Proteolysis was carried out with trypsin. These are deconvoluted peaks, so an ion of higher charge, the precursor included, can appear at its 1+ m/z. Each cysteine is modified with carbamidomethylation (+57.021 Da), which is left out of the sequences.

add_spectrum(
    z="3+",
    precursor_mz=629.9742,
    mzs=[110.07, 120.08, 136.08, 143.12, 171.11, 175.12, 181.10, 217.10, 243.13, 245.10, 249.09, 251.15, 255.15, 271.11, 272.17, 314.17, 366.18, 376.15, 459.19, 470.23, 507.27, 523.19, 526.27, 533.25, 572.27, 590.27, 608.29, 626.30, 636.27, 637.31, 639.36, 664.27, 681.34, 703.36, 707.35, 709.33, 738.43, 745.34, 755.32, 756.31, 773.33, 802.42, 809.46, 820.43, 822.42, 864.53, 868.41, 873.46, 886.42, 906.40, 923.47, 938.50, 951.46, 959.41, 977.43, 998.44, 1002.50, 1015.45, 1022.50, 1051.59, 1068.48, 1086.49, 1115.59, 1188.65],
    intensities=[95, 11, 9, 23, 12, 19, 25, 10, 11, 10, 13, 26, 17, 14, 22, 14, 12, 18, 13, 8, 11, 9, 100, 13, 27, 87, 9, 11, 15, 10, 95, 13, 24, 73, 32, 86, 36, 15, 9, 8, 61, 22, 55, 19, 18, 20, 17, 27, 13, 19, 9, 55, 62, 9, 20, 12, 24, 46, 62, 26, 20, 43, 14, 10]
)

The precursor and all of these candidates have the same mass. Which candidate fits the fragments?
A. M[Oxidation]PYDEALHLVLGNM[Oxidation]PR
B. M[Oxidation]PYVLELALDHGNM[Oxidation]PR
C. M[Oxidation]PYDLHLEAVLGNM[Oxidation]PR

Choose C, M[Oxidation]PYDLHLEAVLGNM[Oxidation]PR. b and y ions that find a matching peak: 10 for A, 6 for B and 17 for C.

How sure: confident
Fragment annotation:
110.07,immonium H
136.08,immonium Y
175.12,y1
181.10,b2-CH4SO
217.10,a2
245.10,b2
255.15,y2-NH3
272.17,y2
314.17,int(LEA)
366.18,int(DLH)
376.15,int(PYD)
459.19,b4-CH4SO
523.19,b4
526.27,y5-CH4SO
533.25,y4
572.27,b5-CH4SO
590.27,y5
626.30,int(PYDLH)
636.27,b5
639.36,y6-CH4SO
703.36,y6
709.33,b6-CH4SO
738.43,y7-CH4SO
745.34,a6
755.32,b6-H2O
773.33,b6
802.42,y7
809.46,y8-CH4SO
822.42,y14^2
873.46,y8
886.42,b7
938.50,y9-CH4SO
951.46,b8-CH4SO
1002.50,y9
1015.45,b8
1022.50,b9-CH4SO
1051.59,y10-CH4SO
1068.48,b9-H2O
1086.49,b9
1115.59,y10
1188.65,y11-CH4SO